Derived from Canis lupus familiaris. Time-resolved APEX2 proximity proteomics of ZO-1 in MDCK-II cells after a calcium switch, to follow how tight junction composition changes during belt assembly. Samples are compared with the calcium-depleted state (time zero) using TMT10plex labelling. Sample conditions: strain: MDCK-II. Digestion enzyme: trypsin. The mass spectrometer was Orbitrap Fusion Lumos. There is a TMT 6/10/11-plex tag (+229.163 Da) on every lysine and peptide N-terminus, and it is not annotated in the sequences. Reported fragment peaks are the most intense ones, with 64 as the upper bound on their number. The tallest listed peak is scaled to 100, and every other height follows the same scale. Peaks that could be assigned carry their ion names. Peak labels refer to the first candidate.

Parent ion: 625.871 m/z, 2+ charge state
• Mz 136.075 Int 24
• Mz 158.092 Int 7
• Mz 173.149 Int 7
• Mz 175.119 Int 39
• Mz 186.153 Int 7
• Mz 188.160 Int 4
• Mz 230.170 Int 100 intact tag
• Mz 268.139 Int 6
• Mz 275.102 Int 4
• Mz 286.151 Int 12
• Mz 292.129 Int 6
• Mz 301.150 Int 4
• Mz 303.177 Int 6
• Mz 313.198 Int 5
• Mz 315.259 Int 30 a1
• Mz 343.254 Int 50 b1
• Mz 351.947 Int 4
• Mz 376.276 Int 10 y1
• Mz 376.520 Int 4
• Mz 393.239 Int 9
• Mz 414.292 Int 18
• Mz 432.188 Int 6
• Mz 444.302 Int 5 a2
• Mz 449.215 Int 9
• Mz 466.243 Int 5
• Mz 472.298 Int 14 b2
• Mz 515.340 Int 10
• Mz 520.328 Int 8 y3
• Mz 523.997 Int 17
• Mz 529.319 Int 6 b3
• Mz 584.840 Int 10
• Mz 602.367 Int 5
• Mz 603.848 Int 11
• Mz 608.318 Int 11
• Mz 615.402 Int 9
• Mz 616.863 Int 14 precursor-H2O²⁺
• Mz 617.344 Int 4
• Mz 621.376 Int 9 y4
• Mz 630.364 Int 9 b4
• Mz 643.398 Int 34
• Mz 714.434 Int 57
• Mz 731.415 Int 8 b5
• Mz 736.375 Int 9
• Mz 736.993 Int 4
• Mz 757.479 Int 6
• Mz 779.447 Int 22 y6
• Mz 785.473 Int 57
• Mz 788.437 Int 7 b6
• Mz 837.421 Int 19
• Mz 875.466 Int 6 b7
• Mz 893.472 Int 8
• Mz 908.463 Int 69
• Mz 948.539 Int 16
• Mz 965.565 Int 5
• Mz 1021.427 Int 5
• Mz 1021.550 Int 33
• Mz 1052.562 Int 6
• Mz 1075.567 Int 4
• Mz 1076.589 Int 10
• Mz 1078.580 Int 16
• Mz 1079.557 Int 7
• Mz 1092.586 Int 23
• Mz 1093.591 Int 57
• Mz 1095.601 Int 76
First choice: LEGTTGSK
Probability: 99%
Monoisotopic mass: 1249.7284 Da
Share of listed intensity explained: 28%
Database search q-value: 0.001
Taxon: Canis lupus
Observed mass: 1249.727 Da
Order taken from the database: none